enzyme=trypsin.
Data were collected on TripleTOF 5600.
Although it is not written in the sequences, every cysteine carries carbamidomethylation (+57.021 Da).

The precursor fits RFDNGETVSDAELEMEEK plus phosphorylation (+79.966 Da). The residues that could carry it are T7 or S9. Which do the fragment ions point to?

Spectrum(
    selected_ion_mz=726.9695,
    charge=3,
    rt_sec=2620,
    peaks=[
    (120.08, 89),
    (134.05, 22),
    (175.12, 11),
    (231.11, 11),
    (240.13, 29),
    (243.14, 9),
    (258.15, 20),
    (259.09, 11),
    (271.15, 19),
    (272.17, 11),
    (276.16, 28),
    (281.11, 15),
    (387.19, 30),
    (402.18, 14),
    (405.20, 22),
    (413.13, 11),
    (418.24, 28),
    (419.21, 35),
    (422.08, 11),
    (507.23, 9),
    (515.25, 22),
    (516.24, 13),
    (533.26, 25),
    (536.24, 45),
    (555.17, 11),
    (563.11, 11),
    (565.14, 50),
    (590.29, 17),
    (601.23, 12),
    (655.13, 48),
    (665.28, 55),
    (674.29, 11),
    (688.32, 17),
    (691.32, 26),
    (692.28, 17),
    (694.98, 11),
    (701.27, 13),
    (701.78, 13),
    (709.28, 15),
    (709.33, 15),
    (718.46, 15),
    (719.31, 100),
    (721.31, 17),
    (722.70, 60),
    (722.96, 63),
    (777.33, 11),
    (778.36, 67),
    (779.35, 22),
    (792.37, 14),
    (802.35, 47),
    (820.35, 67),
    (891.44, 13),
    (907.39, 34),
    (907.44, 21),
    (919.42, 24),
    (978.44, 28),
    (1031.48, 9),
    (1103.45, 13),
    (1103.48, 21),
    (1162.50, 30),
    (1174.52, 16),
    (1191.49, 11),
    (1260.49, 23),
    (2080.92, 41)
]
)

On the basis of b7+ at 820.35, b8+ at 919.42 and y10+ at 1260.49, the site that fits is S9, not T7. RFDNGETVS[+79.9663]DAELEMEEK, modified at S9.

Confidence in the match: 0.99
Peak identities:
719.31  b6+
120.08  immonium F
820.35  b7+
778.36  y6+
665.28  y5+
802.35  b7-H2O+
536.24  y4+
419.21  b3+
907.39  y7+
1162.50  y10-H3PO4+
387.19  y3-H2O+
978.44  y8+
276.16  y2+
691.32  a6+
533.26  b4+
919.42  b8+
1260.49  y10+
405.20  y3+
1103.48  b10-H3PO4+
258.15  y2-H2O+
721.31  precursor-NH3+++
1174.52  b11-H3PO4+
402.18  b3-NH3+
792.37  a7+
701.27  b12++
601.23  b10++
259.09  EE internal